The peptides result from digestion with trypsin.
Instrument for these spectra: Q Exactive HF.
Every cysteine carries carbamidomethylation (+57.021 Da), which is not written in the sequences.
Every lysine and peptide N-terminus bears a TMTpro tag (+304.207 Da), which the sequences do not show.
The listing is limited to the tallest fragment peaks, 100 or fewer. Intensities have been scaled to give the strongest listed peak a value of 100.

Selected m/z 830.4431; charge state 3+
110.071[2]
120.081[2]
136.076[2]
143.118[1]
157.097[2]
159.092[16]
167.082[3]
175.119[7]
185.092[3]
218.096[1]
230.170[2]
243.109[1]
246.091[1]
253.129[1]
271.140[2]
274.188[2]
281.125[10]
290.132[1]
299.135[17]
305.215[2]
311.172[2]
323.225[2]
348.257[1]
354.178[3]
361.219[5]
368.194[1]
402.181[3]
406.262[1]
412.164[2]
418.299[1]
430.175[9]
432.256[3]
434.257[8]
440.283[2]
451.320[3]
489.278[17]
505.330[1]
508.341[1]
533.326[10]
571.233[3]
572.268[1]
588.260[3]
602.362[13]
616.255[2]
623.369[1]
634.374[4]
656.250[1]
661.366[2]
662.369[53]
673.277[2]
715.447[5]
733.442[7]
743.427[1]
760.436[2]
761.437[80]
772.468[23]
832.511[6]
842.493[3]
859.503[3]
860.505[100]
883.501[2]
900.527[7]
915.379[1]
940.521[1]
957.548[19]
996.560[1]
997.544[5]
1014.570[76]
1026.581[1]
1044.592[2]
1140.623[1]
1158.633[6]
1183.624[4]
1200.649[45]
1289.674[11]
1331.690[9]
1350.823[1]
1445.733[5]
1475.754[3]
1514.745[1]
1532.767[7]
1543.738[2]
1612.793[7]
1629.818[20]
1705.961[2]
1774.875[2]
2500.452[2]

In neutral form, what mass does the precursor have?
The neutral mass is 2488.307 Da, from (m/z − 1.00728) × 3.

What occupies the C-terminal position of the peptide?
It is arginine (R).

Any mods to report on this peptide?
No modification to report.

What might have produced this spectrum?
- EVEVVPSNMWGGQGLLGASVR	0.99

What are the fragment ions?
175.119 → y1
274.188 → y2
361.219 → y3
432.256 → y4
489.278 → y5
602.362 → y6
715.447 → y7
772.468 → y8
900.527 → y9
1014.570 → y11
1200.649 → y12
1331.690 → y13
1445.733 → y14
1629.818 → y16
434.257 → b1
533.326 → b2
662.369 → b3
761.437 → b4
860.505 → b5
1044.592 → b7
1158.633 → b8
1289.674 → b9
1475.754 → b10
1532.767 → b11
1774.875 → b14
883.501 → y9-NH3
940.521 → y10-NH3
996.560 → y11-H2O
997.544 → y11-NH3
1183.624 → y12-NH3
1612.793 → y16-NH3
743.427 → b4-H2O
842.493 → b5-H2O
1026.581 → b7-H2O
1140.623 → b8-H2O
406.262 → a1
505.330 → a2
634.374 → a3
733.442 → a4
832.511 → a5
157.097 → int PS-CO
167.082 → int PS-H2O
185.092 → int PS
218.096 → int NM-CO
243.109 → int GGQ
246.091 → int NM
281.125 → int PSN-H2O
299.135 → int PSN
430.175 → int PSNM
616.255 → int PSNMW
673.277 → int PSNMWG
159.092 → Imm-W
305.215 → intact tag

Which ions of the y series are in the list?
y1, y2, y3, y4, y5, y6, y7, y8, y9, y11, y12, y13, y14 and y16.

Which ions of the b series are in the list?
b1, b2, b3, b4, b5, b7, b8, b9, b10, b11 and b14.

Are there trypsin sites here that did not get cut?
There are none.

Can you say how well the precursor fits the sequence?
The theoretical m/z is 830.4429, which gives an error of +0.2 ppm.